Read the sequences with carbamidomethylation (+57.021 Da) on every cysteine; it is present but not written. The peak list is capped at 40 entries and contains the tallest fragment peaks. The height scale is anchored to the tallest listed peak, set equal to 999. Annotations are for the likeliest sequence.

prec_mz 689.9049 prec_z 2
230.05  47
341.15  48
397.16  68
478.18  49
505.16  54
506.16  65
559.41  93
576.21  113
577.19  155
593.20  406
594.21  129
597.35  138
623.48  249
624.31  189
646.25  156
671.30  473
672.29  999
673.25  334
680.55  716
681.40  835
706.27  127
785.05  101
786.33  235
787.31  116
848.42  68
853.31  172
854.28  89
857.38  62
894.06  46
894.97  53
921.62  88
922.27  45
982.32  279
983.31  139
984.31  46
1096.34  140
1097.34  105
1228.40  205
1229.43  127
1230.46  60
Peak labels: 397.16 (y3 +NK(+4)K(+4)); 673.25 (y5 +FE); 786.33 (y6 +L); 478.18 (b4); 593.20 (b5 +D); 706.27 (b6 +L); 853.31 (b7 +F); 982.32 (b8 +E); 1096.34 (b9 +N); 1228.40 (b10 +K(+4)); 576.21 (b5-17); 680.55 (p-18(2+)); 594.21 (b5 M+1); 787.31 (y6 M+1); 854.28 (b7 M+1); 983.31 (b8 M+1); 1097.34 (b9 M+1); 1229.43 (b10 M+1)
Call: R(+6)APFDLFENK(+4)K(+4) - high
Modifications: a heavy SILAC label on R1, a SILAC label on K10 and a SILAC label on K11
Formula: C57[13C]6H89[2H]8N17O17
Calculated mass: 1377.7952 Da
Precursor error: +0.1 ppm
Matched intensity: 47%
Bond coverage: 7 of 10
Neutral mass: 1377.795 Da

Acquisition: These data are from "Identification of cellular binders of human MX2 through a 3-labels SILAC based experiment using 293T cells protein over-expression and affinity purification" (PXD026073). Species sampled: Homo sapiens. The sample: strain: 293T; material: cell lysate; extract: streptavidin affinity purification. The proteins were cleaved with trypsin. Instrument of acquisition: LTQ Orbitrap Velos. Low-resolution MS/MS; allow 0.5 m/z on fragment masses.